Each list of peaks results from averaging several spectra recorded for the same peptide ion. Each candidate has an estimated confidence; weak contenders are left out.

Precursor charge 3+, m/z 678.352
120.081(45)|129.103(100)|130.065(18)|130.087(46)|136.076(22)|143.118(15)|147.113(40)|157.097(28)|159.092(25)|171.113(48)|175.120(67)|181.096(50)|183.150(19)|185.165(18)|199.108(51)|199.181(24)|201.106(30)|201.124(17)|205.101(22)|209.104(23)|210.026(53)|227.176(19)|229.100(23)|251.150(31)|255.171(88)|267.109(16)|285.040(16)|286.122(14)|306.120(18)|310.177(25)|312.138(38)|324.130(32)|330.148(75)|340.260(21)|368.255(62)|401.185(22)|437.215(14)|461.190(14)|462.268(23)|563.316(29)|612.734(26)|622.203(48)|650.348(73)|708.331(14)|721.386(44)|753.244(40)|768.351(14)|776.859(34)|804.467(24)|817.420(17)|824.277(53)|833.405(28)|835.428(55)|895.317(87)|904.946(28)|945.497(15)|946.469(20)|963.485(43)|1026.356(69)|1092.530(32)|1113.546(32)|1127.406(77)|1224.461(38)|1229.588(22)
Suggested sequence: (+27.99)-ILILHADHEQNASTSTVR
P(correct): 0.99
Runners-up: n/a
Chemical formula: C86H141N27O30 | Monoisotopic mass: 2032.0338 Da | Matched intensity: 35% | Bonds covered: 13 of 17
Ions assigned: y1 at 175.120 | a2 at 227.176 | b2 at 255.171 | int. HAD at 324.130 | a3 at 340.260 | b3 at 368.255 | int. QNAS at 401.185 | int. LHAD at 437.215 | int. HADH at 461.190 | y4 at 462.268 | y5 at 563.316 | y6 at 650.348 | y13^2 at 708.331 | y7 at 721.386 | y14-NH3^2 at 768.351 | y14^2 at 776.859 | b7 at 804.467 | y8-H2O at 817.420 | y15^2 at 833.405 | y8 at 835.428 | y9 at 963.485 | y10 at 1092.530 | y11 at 1229.588

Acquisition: Derived from Escherichia coli. Tandem mass spectra were obtained by HCD.